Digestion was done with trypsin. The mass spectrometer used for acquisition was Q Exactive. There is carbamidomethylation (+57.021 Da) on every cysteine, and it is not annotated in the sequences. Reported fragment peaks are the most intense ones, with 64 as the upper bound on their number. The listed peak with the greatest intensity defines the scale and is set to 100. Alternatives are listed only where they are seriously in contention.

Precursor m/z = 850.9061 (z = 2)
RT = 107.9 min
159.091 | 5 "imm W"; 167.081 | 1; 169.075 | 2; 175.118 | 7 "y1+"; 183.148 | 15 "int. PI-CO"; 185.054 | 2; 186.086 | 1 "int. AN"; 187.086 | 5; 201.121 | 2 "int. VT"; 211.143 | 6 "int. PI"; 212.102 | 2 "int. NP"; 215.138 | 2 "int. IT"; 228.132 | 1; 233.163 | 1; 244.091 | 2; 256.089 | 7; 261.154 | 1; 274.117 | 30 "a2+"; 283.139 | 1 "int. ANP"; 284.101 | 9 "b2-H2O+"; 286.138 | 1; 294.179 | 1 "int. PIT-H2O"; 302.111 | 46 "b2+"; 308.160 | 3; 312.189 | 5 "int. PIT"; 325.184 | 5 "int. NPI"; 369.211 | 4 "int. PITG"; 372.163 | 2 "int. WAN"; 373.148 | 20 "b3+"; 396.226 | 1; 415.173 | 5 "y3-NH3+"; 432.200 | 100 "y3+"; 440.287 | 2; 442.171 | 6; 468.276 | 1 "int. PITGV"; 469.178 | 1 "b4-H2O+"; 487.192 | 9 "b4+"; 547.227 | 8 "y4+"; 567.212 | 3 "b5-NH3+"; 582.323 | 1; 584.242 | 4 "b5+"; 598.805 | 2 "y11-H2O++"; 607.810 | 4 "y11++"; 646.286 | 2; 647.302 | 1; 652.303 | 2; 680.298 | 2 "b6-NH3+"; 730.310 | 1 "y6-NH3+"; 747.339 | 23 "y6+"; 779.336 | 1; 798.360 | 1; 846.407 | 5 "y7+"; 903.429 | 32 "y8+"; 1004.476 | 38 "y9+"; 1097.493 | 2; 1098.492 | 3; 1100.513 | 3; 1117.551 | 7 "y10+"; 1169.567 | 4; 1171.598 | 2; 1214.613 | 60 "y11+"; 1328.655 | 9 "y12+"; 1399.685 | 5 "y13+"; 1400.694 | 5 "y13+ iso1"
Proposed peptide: DWANPITGVTVDPCR, probability 99%
Chemical formula: C73H113N21O24S
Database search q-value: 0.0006
Measured neutral mass: 1699.798 Da